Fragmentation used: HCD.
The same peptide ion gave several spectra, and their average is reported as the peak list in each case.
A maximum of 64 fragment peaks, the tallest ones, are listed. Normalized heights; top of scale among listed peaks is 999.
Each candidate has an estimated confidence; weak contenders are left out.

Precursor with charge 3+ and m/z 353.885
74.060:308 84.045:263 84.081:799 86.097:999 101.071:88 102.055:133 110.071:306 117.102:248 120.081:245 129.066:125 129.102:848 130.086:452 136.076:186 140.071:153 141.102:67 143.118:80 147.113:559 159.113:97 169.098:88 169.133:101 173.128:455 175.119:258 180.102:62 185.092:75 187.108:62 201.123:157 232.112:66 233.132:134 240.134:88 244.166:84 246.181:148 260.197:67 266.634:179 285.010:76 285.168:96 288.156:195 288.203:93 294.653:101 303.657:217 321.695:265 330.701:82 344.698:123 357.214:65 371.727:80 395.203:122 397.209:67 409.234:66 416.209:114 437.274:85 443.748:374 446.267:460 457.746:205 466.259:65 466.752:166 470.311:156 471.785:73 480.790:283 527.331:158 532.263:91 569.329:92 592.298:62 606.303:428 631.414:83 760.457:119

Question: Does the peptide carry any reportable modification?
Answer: The answer is no.

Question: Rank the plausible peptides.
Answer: VSLEKDKIK (0.99)

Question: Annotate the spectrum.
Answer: 147.113 (y1); 74.060 (y1(2+)); 260.197 (y2); 631.414 (y5); 760.457 (y6); 437.274 (y7(2+)); 480.790 (y8(2+)); 187.108 (b2); 129.102 (y1-18); 130.086 (y1-17); 371.727 (y6-18(2+)); 471.785 (y8-18(2+)); 169.098 (b2-18); 159.113 (a2); 357.214 (internal DKI); 84.045 (Imm-E-18); 84.081 (Imm-K-17); 86.097 (Imm-L/I); 102.055 (Imm-E)

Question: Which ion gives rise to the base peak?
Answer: m/z 86.097 = Imm-L/I; the immonium ion of leucine or isoleucine.